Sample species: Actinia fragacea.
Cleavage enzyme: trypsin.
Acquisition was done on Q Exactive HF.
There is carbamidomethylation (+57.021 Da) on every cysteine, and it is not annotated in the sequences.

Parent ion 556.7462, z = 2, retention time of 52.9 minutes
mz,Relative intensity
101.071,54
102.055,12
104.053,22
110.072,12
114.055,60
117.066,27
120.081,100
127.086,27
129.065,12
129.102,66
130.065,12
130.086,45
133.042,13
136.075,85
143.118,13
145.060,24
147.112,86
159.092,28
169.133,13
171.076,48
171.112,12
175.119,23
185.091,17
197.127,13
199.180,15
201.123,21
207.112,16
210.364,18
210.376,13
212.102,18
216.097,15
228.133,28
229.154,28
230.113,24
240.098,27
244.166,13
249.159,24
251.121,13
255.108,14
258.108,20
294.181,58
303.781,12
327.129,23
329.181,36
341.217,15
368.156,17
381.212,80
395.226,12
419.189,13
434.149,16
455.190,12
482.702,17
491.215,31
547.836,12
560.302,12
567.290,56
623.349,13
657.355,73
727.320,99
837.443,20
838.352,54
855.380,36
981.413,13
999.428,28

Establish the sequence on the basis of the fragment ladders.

The precursor sits at m/z 556.7462 with charge 2+, so the neutral mass is 1111.478 Da.

y ions, from the C-terminus, starting at water plus a proton (19.018):
y1 147.112: +128.094 = K
y2 294.181: +147.069 = F
y3 381.212: +87.031 = S
y4 567.290: +186.078 = W
y5 727.320: +160.030 = C(+57.02)
y6 855.380: +128.060 = Q
y8 999.428: +144.048 = tentatively G + S, order unknown
Interval from the last y ion to the full peptide (MH+): 113.06 = A with the terminal +42.01

The b ladder begins at 1.007 (a proton) and is read from the N-terminus:
b1 114.055: +113.048 = A with the terminal +42.01
b2 171.076: +57.021 = G
b3 258.108: +87.032 = S

Result: [Acetyl]-AGSQCWSFK, 1111.476 Da (calculated).

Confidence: high, 99%
Fragment matches:
Q immonium: 101.071
b1: 114.055
int. GS-28: 117.066
F immonium: 120.081
y1-18: 129.102
y1-17: 130.086
C(cam) immonium: 133.042
int. GS: 145.060
y1: 147.112
W immonium: 159.092
b2: 171.076
int. SQ: 216.097
a3: 230.113
b3-18: 240.098
b3: 258.108
y2: 294.181
b4-18: 368.156
y3: 381.212
y6-18(2+): 419.189
int. CWS: 434.149
y8-18(2+): 491.215
y4: 567.290
y5: 727.320
y6-17: 838.352
y6: 855.380
y8-18: 981.413
y8: 999.428